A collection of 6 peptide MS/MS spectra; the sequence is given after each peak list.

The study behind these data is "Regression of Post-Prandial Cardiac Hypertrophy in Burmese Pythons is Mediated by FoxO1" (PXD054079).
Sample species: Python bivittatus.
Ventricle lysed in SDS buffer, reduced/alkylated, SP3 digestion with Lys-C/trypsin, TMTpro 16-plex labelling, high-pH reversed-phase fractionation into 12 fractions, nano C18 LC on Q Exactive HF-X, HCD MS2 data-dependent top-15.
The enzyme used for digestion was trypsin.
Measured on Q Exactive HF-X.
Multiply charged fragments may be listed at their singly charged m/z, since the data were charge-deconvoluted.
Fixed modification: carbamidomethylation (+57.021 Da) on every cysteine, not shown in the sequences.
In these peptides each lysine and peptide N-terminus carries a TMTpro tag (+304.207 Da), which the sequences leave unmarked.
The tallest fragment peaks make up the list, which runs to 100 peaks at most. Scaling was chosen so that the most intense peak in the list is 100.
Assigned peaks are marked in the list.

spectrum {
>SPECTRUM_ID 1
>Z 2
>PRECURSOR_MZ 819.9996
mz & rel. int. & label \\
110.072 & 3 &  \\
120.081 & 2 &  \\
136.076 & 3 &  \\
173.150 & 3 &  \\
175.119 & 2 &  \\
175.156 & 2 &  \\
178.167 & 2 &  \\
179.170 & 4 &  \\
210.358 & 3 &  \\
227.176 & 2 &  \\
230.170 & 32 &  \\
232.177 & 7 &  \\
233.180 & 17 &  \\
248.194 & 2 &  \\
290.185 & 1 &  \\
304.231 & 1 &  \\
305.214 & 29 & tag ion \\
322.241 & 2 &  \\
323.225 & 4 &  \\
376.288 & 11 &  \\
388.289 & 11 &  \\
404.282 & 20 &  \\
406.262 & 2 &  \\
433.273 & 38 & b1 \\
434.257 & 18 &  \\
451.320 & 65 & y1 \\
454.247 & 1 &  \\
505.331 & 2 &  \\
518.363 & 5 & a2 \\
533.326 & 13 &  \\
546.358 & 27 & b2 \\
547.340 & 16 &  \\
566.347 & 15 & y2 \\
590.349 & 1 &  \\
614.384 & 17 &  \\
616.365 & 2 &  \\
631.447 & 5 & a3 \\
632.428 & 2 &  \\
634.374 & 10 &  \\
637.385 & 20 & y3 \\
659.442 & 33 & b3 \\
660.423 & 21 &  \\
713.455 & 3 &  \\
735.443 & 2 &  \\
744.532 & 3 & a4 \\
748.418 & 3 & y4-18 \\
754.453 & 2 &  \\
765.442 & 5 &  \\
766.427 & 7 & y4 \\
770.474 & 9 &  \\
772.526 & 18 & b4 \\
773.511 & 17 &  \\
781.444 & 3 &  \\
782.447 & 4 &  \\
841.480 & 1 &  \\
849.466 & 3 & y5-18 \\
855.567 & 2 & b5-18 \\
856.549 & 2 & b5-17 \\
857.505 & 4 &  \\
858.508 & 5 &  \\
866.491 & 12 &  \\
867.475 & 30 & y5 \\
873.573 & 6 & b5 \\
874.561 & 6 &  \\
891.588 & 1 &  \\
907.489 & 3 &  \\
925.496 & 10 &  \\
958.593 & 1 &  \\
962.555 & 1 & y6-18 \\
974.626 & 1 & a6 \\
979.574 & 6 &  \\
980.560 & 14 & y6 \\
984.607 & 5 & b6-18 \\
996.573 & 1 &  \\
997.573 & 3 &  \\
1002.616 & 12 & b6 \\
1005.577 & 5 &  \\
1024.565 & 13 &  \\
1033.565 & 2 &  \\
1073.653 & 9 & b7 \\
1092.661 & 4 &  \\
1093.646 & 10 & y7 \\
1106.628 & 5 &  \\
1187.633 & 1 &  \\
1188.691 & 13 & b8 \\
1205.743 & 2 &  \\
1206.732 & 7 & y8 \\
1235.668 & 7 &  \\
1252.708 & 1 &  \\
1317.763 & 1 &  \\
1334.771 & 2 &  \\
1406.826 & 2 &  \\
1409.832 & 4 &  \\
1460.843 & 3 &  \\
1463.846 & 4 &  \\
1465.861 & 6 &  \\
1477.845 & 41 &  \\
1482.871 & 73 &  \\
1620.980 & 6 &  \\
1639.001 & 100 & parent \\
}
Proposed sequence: QLLITQ[Deamidated]ADK
Conf.: firm, 98%
Taxon: Python bivittatus

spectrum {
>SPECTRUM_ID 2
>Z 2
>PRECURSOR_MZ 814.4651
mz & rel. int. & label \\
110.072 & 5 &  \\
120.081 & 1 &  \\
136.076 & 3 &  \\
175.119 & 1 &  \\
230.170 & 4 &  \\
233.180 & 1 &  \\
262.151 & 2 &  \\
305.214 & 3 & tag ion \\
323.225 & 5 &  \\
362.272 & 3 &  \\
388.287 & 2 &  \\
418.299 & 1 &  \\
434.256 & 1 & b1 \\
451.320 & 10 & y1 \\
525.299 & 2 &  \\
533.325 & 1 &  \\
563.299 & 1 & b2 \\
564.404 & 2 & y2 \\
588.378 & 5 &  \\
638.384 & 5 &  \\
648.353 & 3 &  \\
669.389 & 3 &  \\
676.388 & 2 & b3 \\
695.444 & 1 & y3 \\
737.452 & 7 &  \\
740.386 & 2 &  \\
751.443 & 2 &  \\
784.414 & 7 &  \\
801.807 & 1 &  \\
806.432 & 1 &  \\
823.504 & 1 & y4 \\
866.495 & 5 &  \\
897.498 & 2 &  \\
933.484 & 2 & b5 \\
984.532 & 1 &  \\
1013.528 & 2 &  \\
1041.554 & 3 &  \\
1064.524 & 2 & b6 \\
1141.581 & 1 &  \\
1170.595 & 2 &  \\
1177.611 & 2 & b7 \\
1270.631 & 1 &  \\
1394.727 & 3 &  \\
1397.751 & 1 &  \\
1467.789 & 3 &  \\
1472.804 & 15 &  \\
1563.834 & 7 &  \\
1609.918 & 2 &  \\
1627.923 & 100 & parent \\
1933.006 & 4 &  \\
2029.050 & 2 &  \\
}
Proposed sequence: EELEQMLK
Conf.: good, 90%
Taxon: Python bivittatus

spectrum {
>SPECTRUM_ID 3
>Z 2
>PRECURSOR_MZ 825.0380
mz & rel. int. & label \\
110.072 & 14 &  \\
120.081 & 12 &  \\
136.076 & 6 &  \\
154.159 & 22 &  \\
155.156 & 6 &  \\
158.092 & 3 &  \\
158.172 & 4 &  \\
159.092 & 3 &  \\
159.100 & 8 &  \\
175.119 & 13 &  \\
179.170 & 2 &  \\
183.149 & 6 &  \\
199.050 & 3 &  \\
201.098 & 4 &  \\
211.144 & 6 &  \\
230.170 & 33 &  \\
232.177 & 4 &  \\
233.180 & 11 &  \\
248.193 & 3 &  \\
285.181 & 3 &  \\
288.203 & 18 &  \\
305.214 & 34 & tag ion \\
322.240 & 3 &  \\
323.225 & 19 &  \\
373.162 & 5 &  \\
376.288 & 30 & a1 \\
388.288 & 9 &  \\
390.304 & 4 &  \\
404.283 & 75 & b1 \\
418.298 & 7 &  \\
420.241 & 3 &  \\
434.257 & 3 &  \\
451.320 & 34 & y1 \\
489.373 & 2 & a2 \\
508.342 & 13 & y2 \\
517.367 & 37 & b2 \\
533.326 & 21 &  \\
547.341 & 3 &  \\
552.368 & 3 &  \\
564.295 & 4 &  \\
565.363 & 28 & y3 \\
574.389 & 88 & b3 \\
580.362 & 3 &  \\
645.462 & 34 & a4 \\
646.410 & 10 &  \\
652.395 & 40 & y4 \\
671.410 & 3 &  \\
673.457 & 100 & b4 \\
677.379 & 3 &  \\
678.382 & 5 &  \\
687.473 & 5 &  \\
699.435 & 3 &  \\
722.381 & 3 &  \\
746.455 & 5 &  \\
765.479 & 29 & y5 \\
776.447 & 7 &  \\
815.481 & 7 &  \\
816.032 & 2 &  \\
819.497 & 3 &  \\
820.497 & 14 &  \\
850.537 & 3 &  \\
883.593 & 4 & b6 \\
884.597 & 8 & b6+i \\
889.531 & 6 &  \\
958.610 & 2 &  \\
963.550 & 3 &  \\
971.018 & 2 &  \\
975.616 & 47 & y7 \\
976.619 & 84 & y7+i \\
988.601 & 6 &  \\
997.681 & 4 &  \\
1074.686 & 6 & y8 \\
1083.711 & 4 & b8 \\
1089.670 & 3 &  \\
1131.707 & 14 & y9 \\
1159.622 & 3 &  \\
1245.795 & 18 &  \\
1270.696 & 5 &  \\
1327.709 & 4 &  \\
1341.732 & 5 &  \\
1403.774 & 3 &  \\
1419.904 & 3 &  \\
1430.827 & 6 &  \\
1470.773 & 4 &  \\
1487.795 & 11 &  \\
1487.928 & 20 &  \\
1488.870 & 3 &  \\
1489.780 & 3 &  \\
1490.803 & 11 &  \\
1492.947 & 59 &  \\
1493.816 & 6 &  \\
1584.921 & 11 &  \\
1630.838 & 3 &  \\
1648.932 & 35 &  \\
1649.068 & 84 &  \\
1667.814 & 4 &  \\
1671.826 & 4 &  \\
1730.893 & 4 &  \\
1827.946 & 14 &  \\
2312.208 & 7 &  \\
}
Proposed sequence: VLGVPILSGGK at M+1
Conf.: firm, 99%
Taxon: Python bivittatus

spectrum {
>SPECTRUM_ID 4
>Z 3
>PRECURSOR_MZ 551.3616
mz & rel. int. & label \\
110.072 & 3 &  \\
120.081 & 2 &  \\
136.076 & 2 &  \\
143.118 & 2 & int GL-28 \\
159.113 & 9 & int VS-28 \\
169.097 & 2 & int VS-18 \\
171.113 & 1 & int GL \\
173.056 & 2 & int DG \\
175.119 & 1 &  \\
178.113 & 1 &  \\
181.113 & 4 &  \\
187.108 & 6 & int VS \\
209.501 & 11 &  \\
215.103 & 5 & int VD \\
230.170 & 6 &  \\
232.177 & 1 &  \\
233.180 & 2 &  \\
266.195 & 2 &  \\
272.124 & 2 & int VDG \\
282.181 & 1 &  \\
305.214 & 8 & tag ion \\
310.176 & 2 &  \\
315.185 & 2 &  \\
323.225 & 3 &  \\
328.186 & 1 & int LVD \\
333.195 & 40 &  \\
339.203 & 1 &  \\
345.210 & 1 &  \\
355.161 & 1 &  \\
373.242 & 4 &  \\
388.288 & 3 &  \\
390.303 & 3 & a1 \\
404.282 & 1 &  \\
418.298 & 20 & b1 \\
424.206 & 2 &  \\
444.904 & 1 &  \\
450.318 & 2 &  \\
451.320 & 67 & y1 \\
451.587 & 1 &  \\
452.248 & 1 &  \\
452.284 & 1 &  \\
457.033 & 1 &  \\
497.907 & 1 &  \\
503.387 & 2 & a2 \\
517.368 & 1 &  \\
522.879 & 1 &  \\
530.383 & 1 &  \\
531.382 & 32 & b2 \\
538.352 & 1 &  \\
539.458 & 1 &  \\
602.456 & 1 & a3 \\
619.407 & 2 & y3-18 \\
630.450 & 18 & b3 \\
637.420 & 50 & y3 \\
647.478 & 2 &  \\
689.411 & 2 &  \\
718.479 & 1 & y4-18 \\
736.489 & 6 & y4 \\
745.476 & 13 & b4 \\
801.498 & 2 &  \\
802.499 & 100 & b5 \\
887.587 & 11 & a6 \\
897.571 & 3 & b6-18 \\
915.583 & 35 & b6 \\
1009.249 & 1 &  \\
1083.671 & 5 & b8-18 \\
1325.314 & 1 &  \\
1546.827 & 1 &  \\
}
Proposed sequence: LLVDGLVSVK at M+1
Conf.: firm, 99%
Taxon: Python bivittatus

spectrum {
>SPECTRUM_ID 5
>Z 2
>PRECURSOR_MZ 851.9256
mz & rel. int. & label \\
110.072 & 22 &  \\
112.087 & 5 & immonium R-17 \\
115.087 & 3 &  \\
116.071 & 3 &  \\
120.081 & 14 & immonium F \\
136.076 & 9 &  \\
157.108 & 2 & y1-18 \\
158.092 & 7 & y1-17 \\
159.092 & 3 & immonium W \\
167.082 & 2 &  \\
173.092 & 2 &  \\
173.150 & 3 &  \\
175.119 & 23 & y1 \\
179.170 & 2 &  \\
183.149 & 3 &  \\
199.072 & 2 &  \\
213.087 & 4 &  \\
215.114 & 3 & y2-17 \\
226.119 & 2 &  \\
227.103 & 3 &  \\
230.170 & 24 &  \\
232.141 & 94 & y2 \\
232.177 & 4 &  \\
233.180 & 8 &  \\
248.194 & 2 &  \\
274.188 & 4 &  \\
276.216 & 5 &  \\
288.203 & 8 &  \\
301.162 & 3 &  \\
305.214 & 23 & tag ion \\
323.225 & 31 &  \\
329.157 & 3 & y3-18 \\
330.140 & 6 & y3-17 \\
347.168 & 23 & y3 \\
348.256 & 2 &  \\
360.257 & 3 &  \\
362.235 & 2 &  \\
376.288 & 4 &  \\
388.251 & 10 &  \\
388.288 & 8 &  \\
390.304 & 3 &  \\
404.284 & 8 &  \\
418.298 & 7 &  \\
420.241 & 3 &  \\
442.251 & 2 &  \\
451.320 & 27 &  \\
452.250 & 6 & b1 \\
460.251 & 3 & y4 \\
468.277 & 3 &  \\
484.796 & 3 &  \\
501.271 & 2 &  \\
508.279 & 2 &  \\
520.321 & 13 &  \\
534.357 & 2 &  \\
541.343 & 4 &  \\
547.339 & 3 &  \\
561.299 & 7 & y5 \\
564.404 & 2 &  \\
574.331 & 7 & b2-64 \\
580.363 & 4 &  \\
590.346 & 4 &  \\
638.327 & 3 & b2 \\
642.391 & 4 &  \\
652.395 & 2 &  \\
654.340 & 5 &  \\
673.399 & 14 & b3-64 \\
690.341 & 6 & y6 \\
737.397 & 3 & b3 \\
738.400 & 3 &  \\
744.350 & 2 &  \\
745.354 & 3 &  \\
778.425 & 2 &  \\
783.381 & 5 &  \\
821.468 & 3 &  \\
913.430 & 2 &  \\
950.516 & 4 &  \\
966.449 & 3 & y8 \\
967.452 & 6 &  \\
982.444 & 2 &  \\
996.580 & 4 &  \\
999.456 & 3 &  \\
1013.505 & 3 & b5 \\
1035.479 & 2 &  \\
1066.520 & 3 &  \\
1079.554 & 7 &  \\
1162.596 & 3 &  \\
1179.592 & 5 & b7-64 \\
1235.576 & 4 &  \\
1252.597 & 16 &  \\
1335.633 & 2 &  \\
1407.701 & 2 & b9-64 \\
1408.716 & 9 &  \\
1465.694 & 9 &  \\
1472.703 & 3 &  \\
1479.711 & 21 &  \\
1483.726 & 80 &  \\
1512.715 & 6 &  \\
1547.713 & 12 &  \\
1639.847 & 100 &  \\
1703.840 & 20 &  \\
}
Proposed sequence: M[Oxidation]WVFEETIN[Deamidated]GR
Conf.: firm, 99%
Taxon: Python bivittatus

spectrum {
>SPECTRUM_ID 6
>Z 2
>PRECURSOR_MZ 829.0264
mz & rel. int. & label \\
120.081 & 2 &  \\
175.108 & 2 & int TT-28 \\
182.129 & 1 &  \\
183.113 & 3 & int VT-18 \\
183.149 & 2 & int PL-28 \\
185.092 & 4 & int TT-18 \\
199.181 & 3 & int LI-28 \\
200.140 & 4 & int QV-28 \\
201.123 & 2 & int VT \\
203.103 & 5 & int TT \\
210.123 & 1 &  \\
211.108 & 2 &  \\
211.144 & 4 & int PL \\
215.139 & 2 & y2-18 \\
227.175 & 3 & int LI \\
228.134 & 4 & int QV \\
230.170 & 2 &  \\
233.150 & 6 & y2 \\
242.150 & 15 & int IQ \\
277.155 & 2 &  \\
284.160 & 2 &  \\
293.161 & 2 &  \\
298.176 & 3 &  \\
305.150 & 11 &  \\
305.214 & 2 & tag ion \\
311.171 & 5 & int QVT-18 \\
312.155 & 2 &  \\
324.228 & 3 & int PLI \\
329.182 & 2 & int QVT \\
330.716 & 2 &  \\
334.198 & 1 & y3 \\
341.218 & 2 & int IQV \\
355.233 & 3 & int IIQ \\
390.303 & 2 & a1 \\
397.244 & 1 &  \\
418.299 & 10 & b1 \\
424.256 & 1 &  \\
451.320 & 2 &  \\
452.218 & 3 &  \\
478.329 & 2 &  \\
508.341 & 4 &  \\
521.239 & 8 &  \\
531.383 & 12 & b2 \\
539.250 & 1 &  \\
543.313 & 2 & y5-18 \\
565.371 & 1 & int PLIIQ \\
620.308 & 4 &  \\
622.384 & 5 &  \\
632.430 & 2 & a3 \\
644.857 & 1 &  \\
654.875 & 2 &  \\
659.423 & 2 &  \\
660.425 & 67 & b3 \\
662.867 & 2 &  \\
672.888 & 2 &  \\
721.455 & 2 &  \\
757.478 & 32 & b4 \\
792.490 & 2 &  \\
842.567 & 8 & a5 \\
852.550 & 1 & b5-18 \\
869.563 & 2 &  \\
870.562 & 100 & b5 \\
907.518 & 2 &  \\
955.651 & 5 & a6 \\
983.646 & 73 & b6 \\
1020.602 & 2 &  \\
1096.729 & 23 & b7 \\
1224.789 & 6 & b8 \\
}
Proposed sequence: LLEPLIIQVTTL
Conf.: firm, 99%
Taxon: Python bivittatus